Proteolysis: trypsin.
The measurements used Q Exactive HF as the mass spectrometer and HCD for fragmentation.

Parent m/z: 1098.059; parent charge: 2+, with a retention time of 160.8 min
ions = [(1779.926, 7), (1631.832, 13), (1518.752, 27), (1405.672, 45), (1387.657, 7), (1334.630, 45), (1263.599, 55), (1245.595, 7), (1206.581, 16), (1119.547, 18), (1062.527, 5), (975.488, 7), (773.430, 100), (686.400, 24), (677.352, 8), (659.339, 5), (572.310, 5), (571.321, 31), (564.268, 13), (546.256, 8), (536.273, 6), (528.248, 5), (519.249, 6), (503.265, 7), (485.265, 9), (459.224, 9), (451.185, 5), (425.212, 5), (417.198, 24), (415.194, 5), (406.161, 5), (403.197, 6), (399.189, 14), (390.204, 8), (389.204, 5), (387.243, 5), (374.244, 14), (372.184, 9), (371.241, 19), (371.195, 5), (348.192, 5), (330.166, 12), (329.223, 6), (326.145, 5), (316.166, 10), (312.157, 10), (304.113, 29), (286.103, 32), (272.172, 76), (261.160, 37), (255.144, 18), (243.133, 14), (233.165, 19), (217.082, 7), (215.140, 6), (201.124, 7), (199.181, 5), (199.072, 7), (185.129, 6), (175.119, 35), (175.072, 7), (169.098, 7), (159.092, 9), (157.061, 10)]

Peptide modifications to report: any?
Yes; deamidation on Q3.

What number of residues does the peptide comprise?
The peptide has 22 residues.

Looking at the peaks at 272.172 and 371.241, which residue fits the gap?
The match is valine (V): gap 99.069, residue mass 99.068.

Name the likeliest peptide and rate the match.
SSQ(deam)LFLLAAGSGSSDSPAFVPR
Chance of being right: 0.99

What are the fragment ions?
* 157.061 = b2-18
* 169.098 = internal PA
* 175.072 = b2
* 175.119 = y1
* 185.129 = internal LA
* 199.072 = internal SQ(deam)-18
* 215.140 = internal Q(deam)L-28
* 217.082 = internal SQ(deam)
* 233.165 = internal LF-28
* 243.133 = internal Q(deam)L
* 255.144 = y2-17
* 261.160 = internal LF
* 272.172 = y2
* 286.103 = b3-18
* 304.113 = b3
* 312.157 = internal SQ(deam)L-18
* 316.166 = internal PAF
* 330.166 = internal SQ(deam)L
* 371.241 = y3
* 374.244 = internal LFL
* 389.204 = a4
* 390.204 = internal Q(deam)LF
* 399.189 = b4-18
* 403.197 = internal SPAF
* 417.198 = b4
* 536.273 = a5
* 546.256 = b5-18
* 564.268 = b5
* 659.339 = b6-18
* 677.352 = b6
* 686.400 = y6
* 773.430 = y7
* 975.488 = y9
* 1062.527 = y10
* 1119.547 = y11
* 1206.581 = y12
* 1245.595 = y13-18
* 1263.599 = y13
* 1334.630 = y14
* 1387.657 = y15-18
* 1405.672 = y15
* 1518.752 = y16
* 1631.832 = y17

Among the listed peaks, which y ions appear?
y1, y2, y3, y6, y7, y9, y10, y11, y12, y13, y14, y15, y16 and y17.

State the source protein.
Uncharacterized protein (CHLRE_09g392867v5, A0A2K3DCH9), residues 696 to 717; number of other genes with the same peptide: 1.